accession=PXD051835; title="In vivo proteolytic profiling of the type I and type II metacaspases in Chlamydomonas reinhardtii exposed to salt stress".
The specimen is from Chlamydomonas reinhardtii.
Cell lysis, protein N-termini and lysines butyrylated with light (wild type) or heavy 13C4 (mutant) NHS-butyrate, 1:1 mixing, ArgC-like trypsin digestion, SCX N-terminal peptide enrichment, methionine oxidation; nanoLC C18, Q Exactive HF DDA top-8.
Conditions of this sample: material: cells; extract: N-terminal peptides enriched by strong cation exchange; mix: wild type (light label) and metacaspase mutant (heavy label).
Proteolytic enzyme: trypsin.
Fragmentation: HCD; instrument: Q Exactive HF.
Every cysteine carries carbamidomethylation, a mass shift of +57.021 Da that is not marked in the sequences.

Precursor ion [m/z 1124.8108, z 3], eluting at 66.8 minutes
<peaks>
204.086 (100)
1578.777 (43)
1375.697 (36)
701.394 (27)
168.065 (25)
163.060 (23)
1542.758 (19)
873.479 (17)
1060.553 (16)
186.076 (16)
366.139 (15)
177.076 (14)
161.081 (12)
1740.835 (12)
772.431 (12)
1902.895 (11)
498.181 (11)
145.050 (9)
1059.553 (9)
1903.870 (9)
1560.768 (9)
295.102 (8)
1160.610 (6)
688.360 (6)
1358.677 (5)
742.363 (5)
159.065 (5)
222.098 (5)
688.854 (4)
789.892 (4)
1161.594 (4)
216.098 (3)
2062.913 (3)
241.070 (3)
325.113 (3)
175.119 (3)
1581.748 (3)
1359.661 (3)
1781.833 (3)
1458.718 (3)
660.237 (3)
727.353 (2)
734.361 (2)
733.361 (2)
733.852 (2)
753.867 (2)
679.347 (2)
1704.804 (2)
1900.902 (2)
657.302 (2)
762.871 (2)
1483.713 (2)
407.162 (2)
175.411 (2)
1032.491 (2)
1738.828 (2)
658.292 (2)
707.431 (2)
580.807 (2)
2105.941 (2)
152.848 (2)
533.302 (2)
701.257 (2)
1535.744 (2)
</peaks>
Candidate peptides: {"NTTWTAPAGTTVR plus an N-glycan near 1997 Da; its composition is open": "90%"}
Precursor neutral mass: 3371.411 Da
Identified fragments:
- y1, 175.119
- y5, 533.302
- y7, 701.394
- y8, 772.431
- y9, 873.479
- y10, 1059.553
- y11, 1160.610
- y11^2+, 580.807
- b2, 216.098
- b6-18, 657.302
- oxonium HexNAc-2H2O, 168.065
- oxonium HexNAc-H2O, 186.076
- oxonium HexNAc, 204.086
- oxonium HexHexNAc, 366.139
- Y1^2+, 789.892
- Y0, 1375.697
- Y1, 1578.777